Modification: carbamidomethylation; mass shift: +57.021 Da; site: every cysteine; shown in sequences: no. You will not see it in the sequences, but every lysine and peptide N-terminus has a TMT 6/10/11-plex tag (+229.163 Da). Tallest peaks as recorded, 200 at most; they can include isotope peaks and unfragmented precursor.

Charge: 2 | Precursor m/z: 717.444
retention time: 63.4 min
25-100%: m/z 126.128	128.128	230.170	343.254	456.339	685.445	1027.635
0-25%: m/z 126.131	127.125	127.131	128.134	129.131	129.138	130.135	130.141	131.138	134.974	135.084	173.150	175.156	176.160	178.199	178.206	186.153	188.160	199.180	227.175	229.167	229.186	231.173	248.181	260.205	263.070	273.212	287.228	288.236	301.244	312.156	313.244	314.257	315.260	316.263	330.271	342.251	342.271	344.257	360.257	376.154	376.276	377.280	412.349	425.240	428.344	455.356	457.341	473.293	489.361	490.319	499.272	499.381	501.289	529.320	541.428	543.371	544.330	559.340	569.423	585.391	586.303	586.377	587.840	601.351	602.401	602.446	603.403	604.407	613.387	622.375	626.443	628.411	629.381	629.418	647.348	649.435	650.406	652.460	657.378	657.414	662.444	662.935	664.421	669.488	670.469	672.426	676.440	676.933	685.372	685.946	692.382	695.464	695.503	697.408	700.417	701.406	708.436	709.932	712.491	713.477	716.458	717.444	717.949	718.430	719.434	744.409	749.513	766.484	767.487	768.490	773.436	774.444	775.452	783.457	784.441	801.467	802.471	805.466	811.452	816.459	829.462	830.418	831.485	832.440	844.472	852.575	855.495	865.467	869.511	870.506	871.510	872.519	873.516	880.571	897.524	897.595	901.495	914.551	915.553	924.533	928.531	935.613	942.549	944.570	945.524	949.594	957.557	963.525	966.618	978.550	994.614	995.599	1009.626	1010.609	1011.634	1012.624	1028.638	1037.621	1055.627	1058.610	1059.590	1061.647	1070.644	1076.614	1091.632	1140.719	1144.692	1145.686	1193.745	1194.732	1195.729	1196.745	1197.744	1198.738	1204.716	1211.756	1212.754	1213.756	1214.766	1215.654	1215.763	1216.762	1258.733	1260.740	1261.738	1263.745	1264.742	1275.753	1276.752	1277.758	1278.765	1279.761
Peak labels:
y_1 +K	376.28
y_2 +N	490.32
y_3 +L	603.40
y_5 +M(ox)D	865.47
y_6 +L	978.55
y_7 +L	1091.63
b_1 +I	343.25
b_2 +L	456.34
b_3 +L	569.42
b_5 +M(ox)D	831.49
b_6 +L	944.57
b_7 +N	1058.61
y_2-NH3	473.29
y_3-H2O	585.39
y_3-NH3	586.38
y_4-H2O	700.42
y_4-NH3	701.41
y_5-CH4SO	801.47
y_6-CH4SO	914.55
y_7-CH4SO	1027.64
b_4-CH4SO	652.46
b_5-CH4SO	767.49
b_6-CH4SO	880.57
b_7-CH4SO	994.61
a_1	315.26
a_2	428.34
a_3	541.43
parent-CH4SO^2+	685.45
parent-H2O^2+	708.44
parent^2+	717.44
int. LM(ox)D	376.15
tag ion	230.17
reporter ion	126.13
reporter ion	126.13
reporter ion	127.13
reporter ion	127.13
reporter ion	128.13
reporter ion	128.13
reporter ion	129.13
reporter ion	129.14
reporter ion	130.14
reporter ion	130.14
reporter ion	131.14
tag ion 13C	231.17
a_1 13C	316.26
b_1 13C	344.26
y_1 13C	377.28
b_2 13C	457.34
y_3 13C	604.41
parent-CH4SO^2+ 13C	685.95
parent^2+ 13C	717.95
b_5-CH4SO 13C	768.49
y_5-CH4SO 13C	802.47
y_6-CH4SO 13C	915.55
y_7-CH4SO 13C	1028.64
Possible sequences:
1. ILLM(ox)DLNK (very high)
Chemical formula: C59[13C]8H118N12[15N]2O17S
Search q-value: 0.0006
Protein match: Serum paraoxonase/arylesterase 1 (Pon1, P52430)
Residues: 85-92
Observed mass: 1432.873 Da

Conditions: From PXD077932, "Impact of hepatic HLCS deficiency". Sample origin: Mus musculus. Protease used: trypsin. For these measurements the instrument was Orbitrap Fusion Lumos and fragmentation was done by HCD.